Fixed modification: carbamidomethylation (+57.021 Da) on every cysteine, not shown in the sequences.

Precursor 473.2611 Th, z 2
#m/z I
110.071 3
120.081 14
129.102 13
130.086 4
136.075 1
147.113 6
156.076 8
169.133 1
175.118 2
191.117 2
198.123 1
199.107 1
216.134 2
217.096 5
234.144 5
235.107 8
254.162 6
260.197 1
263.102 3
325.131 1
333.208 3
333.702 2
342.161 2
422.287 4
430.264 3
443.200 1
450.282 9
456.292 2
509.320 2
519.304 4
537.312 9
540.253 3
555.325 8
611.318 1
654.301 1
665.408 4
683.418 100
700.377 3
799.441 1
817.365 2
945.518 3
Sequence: FDPRPVSK (almost certain, 99%)
Calculated mass: 944.5080 Da
Mass error: -0.3 ppm
Cleavages seen: 5 of 7
Identified fragments:
* 147.113 = y1
* 234.144 = y2
* 333.208 = y3
* 430.264 = y4
* 683.418 = y6
* 263.102 = b2
* 129.102 = y1-H2O
* 130.086 = y1-NH3
* 216.134 = y2-H2O
* 665.408 = y6-H2O
* 333.702 = y6-NH3++
* 235.107 = a2
* 945.518 = precursor
* 254.162 = internal PR
* 450.282 = internal PRPV
* 537.312 = internal PRPVS
* 120.081 = immonium F

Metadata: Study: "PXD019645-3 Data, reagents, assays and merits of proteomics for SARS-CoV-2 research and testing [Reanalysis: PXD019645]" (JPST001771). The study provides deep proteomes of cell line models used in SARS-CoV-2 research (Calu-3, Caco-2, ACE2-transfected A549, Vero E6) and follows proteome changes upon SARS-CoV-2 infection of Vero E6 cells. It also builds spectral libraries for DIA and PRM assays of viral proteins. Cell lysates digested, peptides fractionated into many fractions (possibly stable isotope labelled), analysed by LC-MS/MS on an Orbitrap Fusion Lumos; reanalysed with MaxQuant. Protease used: trypsin. Instrument = Orbitrap Fusion Lumos.